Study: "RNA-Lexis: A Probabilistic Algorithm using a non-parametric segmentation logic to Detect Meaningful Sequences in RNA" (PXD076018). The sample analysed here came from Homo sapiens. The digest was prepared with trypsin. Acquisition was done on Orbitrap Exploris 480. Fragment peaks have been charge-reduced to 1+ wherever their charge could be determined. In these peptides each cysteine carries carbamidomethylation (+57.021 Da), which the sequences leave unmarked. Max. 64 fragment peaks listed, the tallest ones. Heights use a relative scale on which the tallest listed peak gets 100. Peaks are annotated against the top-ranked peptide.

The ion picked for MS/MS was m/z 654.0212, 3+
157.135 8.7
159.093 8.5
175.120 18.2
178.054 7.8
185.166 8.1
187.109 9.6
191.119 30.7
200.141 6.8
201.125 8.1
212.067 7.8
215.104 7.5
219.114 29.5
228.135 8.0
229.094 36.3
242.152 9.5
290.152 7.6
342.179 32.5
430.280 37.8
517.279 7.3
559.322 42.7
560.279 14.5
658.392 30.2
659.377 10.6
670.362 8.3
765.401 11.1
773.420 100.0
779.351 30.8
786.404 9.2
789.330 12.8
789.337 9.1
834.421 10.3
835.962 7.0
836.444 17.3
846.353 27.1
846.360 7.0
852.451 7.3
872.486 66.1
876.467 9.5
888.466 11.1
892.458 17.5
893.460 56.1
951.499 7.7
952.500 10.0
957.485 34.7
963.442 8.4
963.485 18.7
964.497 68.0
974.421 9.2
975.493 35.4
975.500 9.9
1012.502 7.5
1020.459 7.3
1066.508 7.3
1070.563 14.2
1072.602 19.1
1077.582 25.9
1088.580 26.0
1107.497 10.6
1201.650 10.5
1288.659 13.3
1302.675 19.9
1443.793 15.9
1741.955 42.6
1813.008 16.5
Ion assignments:
y1 +R	175.120
y4 +GVV	430.280
y5 +E	559.322
y6 +V	658.392
y7 +D	773.420
y8 +V	872.486
y10 +SI	1072.602
y11 +E	1201.650
y13 +NK	1443.793
y15^2 +NI	835.962
y16 +A	1741.955
b2 +FA	219.114
b3 +A	290.152
b5 +NI	517.279
b8 +NKE	888.466
b9 +S	975.493
b10 +I	1088.580
b12 +VD	1302.675
b9-18	957.485
b10-18	1070.563
a2	191.119
internal VD-28	187.109
internal NI-28	200.141
internal SI	201.125
internal VD	215.104
internal NI	228.135
internal NIN	342.179
Ranked matches:
1. FAANINKESIVDVEGVVR, probability 99%
Modified residues: none
Calculated monoisotopic mass: 1959.0425 Da
Cleavages seen: 12 of 17
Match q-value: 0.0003
Species: Homo sapiens
Stretches of unproven order: F1-A2, N4-I5, N6-K7, G15-V17